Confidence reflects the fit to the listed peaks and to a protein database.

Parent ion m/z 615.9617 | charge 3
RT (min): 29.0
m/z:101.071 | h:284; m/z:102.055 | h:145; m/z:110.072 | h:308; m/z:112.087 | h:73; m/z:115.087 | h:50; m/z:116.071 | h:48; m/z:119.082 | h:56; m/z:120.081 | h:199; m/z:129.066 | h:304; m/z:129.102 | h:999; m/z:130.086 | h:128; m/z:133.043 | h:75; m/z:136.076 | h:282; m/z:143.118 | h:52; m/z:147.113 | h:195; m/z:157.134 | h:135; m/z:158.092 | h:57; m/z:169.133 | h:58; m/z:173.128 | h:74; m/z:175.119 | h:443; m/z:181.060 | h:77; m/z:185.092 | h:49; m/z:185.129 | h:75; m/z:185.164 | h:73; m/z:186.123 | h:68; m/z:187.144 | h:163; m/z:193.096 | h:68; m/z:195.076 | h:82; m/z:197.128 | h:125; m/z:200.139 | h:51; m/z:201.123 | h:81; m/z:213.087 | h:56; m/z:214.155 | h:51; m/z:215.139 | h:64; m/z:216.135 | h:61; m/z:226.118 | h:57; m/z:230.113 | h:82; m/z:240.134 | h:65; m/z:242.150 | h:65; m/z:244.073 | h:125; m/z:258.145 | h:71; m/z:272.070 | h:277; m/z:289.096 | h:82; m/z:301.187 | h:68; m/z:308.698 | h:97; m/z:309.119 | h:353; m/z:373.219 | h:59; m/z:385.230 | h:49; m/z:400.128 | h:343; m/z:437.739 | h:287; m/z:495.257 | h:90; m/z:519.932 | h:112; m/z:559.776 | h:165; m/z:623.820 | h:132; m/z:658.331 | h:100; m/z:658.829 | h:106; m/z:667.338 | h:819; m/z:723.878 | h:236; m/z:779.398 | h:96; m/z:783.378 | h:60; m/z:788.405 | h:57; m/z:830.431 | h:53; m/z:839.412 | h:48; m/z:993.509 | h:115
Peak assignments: 101.071 (immonium Q); 102.055 (immonium E); 112.087 (immonium R-NH3); 133.043 (immonium C(cam)); 158.092 (y1-NH3); 175.119 (y1); 244.073 (a2); 272.070 (b2); 308.698 (y5++); 373.219 (y6++); 385.230 (y3-NH3); 400.128 (b3); 437.739 (y7++); 495.257 (y8++); 559.776 (y9++); 623.820 (y10++); 658.331 (y11-H2O++); 658.829 (y11-NH3++); 667.338 (y11++); 723.878 (y12++); 779.398 (y13-NH3++)
Match: (-17.03)-QC(+57.02)QISKEDEETLARR
Assignment confidence: 99%
PTMs: cyclisation to pyroglutamate on the N-terminus and carbamidomethylation on C2
Precursor error: -2.9 ppm
Intensity explained: 43%
Observed mass: 1844.863 Da
Order not shown by the fragments: Q1-C2, T11-R14

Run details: The specimen is from Homo sapiens. Conditions of this sample: material: peripheral blood mononuclear cells; treatment: inflammatory stimulation plus dexamethasone; extract: cytoplasmic proteins. Protease used: trypsin. Precursor fragmentation: HCD.